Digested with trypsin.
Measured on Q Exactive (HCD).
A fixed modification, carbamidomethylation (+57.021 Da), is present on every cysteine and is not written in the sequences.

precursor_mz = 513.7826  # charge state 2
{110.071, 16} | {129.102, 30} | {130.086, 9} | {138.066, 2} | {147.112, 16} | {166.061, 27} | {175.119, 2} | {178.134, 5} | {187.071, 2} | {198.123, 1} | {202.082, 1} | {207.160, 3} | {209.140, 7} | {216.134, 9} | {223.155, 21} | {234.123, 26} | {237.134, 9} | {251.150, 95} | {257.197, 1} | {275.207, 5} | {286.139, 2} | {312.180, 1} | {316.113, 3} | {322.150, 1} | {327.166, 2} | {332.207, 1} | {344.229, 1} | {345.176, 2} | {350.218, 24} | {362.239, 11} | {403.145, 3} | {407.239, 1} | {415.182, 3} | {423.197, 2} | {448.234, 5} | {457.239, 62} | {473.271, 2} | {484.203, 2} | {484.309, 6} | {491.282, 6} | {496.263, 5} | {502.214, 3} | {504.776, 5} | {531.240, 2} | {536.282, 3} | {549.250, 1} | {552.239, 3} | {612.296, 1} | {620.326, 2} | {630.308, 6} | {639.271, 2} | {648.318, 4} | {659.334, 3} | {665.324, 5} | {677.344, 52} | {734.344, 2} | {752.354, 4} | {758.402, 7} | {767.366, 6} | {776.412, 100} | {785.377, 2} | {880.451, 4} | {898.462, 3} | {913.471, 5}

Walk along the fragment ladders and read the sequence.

The precursor m/z of 513.7826 at charge 2+ translates to a neutral mass of 1025.551 Da.

y ladder (C-terminus first), start = water + proton (19.018):
y1 147.112: +128.094 = K
y2 275.207: +128.095 = K
y3 362.239: +87.032 = S
y4 491.282: +129.043 = E
y5 620.326: +129.044 = E
y6 677.344: +57.018 = G
y7 776.412: +99.068 = V
y8 913.471: +137.059 = H
End of the y ladder to MH+: 113.09 = L/I

b ladder, starting at 1.007 for a proton, read from the N-terminus:
b2 251.150: +250.143 = a mass that would fit H + L/I
b3 350.218: +99.068 = V
b4 407.239: +57.021 = G
b5 536.282: +129.043 = E
b6 665.324: +129.042 = E
b7 752.354: +87.030 = S
b8 880.451: +128.097 = K
Step from the final b ion to the whole peptide (MH+ - H2O): 128.10 = K

The matched sequence, LHVGEESKK, has a theoretical mass of 1025.551 Da. Telling L from I takes more than these masses.

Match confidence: very strong, 99%
Annotation: 110.07 is imm. H, 129.10 is y1-18, 130.09 is y1-17, 147.11 is y1, 187.07 is int GE, 198.12 is int SK-18, 209.14 is int HV-28, 216.13 is int SK, 223.16 is a2, 237.13 is int HV, 251.15 is b2, 257.20 is y2-18, 275.21 is y2, 286.14 is int VGE, 316.11 is int GEE, 327.17 is int ESK-18, 332.21 is b3-18, 344.23 is y3-18, 345.18 is int ESK, 350.22 is b3, 362.24 is y3, 403.15 is int GEES, 407.24 is b4, 415.18 is int VGEE, 423.20 is int HVGE, 448.23 is y8-18^2, 457.24 is y8^2, 473.27 is y4-18, 491.28 is y4, 504.78 is parent-18^2, 536.28 is b5, 620.33 is y5, 659.33 is y6-18, 665.32 is b6, 677.34 is y6, 734.34 is b7-18, 752.35 is b7, 758.40 is y7-18, 776.41 is y7, 880.45 is b8, 913.47 is y8